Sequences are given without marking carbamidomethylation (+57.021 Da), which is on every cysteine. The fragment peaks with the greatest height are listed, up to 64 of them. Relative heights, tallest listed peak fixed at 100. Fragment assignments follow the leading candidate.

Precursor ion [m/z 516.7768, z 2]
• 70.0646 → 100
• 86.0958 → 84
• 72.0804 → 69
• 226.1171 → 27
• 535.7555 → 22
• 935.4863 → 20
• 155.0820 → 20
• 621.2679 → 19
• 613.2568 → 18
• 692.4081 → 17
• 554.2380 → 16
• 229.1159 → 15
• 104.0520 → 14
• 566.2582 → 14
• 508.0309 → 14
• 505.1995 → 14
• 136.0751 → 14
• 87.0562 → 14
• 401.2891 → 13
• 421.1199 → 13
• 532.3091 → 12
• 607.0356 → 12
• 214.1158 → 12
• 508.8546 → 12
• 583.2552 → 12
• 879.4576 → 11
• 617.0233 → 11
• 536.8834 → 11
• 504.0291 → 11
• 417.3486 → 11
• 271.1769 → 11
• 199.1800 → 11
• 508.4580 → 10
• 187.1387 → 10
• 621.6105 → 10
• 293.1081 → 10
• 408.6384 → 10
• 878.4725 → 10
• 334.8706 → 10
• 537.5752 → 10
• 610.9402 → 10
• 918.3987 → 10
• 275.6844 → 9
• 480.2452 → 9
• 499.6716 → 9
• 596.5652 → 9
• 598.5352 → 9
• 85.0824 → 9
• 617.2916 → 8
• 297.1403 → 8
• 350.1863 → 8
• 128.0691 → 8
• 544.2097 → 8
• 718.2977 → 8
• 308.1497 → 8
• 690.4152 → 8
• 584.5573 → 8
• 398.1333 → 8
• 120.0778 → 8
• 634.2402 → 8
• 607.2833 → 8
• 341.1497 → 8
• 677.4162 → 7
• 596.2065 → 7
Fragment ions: y3 (401.2891) | y5 (692.4081) | y7 (878.4725) | y8 (935.4863) | b2 (155.0820) | b3 (226.1171) | b4 (341.1497) | y2-17 (271.1769) | immonium P (70.0646) | immonium L/I (86.0958) | immonium Y (136.0751)
Top hit: PGADYQLIR
Confidence in the match: very high, 98%
Competing matches: none
Modifications: none
Molecular formula: C46H73N13O14
Monoisotopic mass: 1031.5400 Da
Precursor mass error: -0.9 ppm
Cleavages seen: 5 of 8
Precursor neutral mass: 1031.539 Da
Specificity: one end was not made by the enzyme

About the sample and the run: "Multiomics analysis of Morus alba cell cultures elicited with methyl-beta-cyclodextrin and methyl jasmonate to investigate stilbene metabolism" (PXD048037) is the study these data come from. The specimen is from Morus alba. Experimental condition: material: suspension culture cells; extract: total protein, phenol extraction, tryptic digest. Digestion was done with trypsin. The instrument in this experiment was 6550 iFunnel Q-TOF LC/MS; ions were fragmented by CID.